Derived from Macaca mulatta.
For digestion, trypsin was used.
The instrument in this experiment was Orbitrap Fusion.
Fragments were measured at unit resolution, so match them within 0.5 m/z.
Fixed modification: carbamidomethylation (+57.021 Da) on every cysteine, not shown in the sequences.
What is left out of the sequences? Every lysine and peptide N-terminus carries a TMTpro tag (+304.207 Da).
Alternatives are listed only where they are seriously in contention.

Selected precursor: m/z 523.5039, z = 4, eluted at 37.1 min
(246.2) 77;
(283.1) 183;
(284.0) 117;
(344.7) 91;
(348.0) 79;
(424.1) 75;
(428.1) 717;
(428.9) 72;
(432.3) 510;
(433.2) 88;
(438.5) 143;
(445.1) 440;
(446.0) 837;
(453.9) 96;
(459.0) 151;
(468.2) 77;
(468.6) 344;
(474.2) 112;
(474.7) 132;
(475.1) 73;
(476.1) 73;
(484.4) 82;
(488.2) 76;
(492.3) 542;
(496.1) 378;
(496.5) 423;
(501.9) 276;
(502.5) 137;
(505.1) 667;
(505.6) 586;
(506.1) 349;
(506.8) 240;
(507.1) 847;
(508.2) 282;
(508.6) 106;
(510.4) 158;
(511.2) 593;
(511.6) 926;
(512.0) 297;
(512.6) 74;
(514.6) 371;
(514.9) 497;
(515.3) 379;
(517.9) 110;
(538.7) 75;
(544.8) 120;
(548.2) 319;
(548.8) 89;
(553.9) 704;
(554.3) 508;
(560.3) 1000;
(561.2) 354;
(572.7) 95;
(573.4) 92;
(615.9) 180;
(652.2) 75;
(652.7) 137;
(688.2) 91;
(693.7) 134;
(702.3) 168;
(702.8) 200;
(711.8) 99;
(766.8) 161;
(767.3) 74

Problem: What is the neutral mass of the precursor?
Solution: Mass (neutral) 2089.986 Da, computed as (m/z − 1.00728) × 4.

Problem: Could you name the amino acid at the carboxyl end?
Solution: Arginine (R)

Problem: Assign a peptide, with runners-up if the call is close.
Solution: TRPHWCCTQQGEAR
Reliability: fairly confident

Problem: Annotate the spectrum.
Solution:
m/z 246.2: y2+
m/z 432.3: y4+
m/z 433.2: y4+ 13C
m/z 511.6: b9+++
m/z 560.3: y5+
m/z 561.2: y5+ 13C
m/z 688.2: y6+
m/z 702.8: b8++
m/z 766.8: b9++

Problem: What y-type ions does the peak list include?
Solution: y2, y4, y5 and y6.